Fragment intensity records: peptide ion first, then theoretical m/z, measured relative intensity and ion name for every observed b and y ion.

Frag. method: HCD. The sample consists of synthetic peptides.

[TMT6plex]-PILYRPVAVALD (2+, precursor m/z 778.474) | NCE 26
247.129, 5 (y2)
440.307, 6 (b2)
534.842, 2 (b7^2)
553.391, 9 (b3)
570.361, 5 (b8^2)
619.895, 20 (b9^2)
655.413, 52 (b10^2)
684.393, 5 (y7)
711.955, 100 (b11^2)
716.454, 3 (b4)
840.494, 3 (y8)
872.556, 5 (b5)
1003.557, 10 (y9)
1116.641, 10 (y10)
1139.714, 3 (b8)
1229.725, 5 (y11)
1238.782, 9 (b9)
1309.819, 9 (b10)

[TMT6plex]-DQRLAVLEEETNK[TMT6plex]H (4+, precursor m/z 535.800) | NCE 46
156.077, 100 (y1)
257.171, 6 (y2^2)
314.192, 3 (y3^2)
315.182, 11 (b3^2)
345.197, 53 (b1)
364.716, 4 (y4^2)
371.724, 4 (b4^2)
407.243, 17 (b5^2)
456.777, 28 (b6^2)
493.759, 1 (y6^2)
513.335, 30 (y2)
577.840, 35 (b8^2)
614.822, 1 (y8^2)
627.378, 7 (y3)
629.357, 3 (b3)
642.361, 19 (b9^2)
706.883, 7 (b10^2)
728.425, 4 (y4)
757.407, 1 (b11^2)
813.478, 3 (b5)
912.546, 4 (b6)
1154.673, 1 (b8)
1283.716, 1 (b9)

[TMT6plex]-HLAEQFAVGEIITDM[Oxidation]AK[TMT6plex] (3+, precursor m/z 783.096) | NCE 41
240.660, 4 (b2^2)
276.179, 7 (b3^2)
297.678, 1 (y3^2)
340.700, 16 (b4^2)
367.229, 26 (b1)
376.276, 31 (y1)
404.729, 100 (b5^2)
447.313, 24 (y2)
478.264, 48 (b6^2)
480.313, 23 (b2)
513.782, 25 (b7^2)
551.350, 22 (b3)
563.316, 2 (b8^2)
591.827, 2 (b9^2)
594.348, 8 (y3)
680.393, 34 (b4)
709.375, 6 (y4)
808.451, 43 (b5)
810.423, 10 (y5)
923.507, 4 (y6)
955.520, 15 (b6)
1026.557, 17 (b7)
1125.625, 4 (b8)
1182.647, 3 (b9)
1311.689, 4 (b10)

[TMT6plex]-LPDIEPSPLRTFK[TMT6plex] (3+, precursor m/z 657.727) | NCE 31
343.254, 56 (b1)
376.276, 4 (y1)
495.819, 3 (y6^2)
523.344, 4 (y2)
555.334, 34 (b3)
587.861, 100 (y8^2)
624.392, 8 (y3)
652.382, 7 (y9^2)
668.418, 5 (b4)
674.395, 3 (b10^2)
708.924, 52 (y10^2)
766.438, 2 (y11^2)
797.461, 45 (b5)
798.453, 21 (b12^2)
814.964, 85 (y12^2)
981.545, 5 (b7)
1174.715, 3 (y8)

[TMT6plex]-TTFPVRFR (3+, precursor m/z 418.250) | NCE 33
175.119, 31 (y1)
239.648, 2 (y3^2)
289.182, 2 (y4^2)
322.187, 16 (y2)
331.218, 14 (b1)
337.708, 21 (y5^2)
411.243, 12 (y6^2)
432.266, 100 (b2)
461.767, 15 (y7^2)
466.282, 21 (b6^2)
478.288, 3 (y3)
539.816, 7 (b7^2)
577.357, 3 (y4)
579.334, 41 (b3)
674.410, 9 (y5)
775.455, 2 (b5)
821.478, 1 (y6)
922.526, 1 (y7)

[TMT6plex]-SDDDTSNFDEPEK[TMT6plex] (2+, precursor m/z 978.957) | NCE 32
317.202, 8 (b1)
376.276, 43 (y1)
432.229, 27 (b2)
505.318, 4 (y2)
547.256, 41 (b3)
602.371, 100 (y3)
662.283, 58 (b4)
731.414, 66 (y4)
763.331, 11 (b5)
846.441, 15 (y5)
850.363, 8 (b6)
964.406, 17 (b7)
993.509, 10 (y6)
1107.552, 7 (y7)
1111.474, 10 (b8)
1194.584, 9 (y8)
1226.501, 68 (b9)
1295.632, 23 (y9)
1355.544, 39 (b10)
1410.659, 16 (y10)
1525.686, 8 (y11)
1581.639, 8 (b12)
1640.713, 3 (y12)

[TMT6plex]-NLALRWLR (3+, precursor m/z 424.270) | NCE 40
175.119, 71 (y1)
288.203, 15 (y2)
315.695, 2 (y4^2)
344.213, 100 (b1)
372.237, 2 (y5^2)
399.263, 34 (b5^2)
407.756, 6 (y6^2)
457.297, 75 (b2)
464.298, 7 (y7^2)
474.282, 34 (y3)
492.303, 5 (b6^2)
528.334, 52 (b3)
641.418, 12 (b4)
743.468, 1 (y5)
814.505, 2 (y6)